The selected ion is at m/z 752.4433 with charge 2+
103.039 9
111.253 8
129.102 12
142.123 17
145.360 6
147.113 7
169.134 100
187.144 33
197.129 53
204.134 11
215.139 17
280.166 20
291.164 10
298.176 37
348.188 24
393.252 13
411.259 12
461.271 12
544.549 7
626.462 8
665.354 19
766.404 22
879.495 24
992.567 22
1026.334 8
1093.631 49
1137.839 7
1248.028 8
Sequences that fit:
#1 LTPVTILTGFLGSGK (0.99)
Modified residues: none
Formula: C70H118N16O20
Calculated monoisotopic mass: 1502.8708 Da
Error: +0.8 ppm
Matched intensity: 69%
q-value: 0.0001
Neutral mass: 1502.872 Da
Matched peaks:
| m/z | ion |
|---|---|
| 147.113 | y1 |
| 204.134 | y2 |
| 291.164 | y3 |
| 348.188 | y4 |
| 461.271 | y5 |
| 665.354 | y7 |
| 766.404 | y8 |
| 879.495 | y9 |
| 992.567 | y10 |
| 1093.631 | y11 |
| 215.139 | b2 |
| 411.259 | b4 |
| 129.102 | y1-18 |
| 197.129 | b2-18 |
| 393.252 | b4-18 |
| 187.144 | a2 |
| 280.166 | int(TPV-18) |
| 298.176 | int(TPV) |

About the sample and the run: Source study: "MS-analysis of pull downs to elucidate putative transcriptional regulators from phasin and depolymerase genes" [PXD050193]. Species: Cupriavidus necator H16. Experimental condition: strain: Re2058/pCB113 (derived from H16); material: promoter pull-down eluate from crude protein extract; medium: mineral salts medium with canola oil and urea; treatment: promoter DNA pull-down. Peptides were generated by digestion with trypsin. Instrument = Q Exactive HF. Peaks come from MaxQuant's processed lists, in which most multiply charged fragments are given as 1+.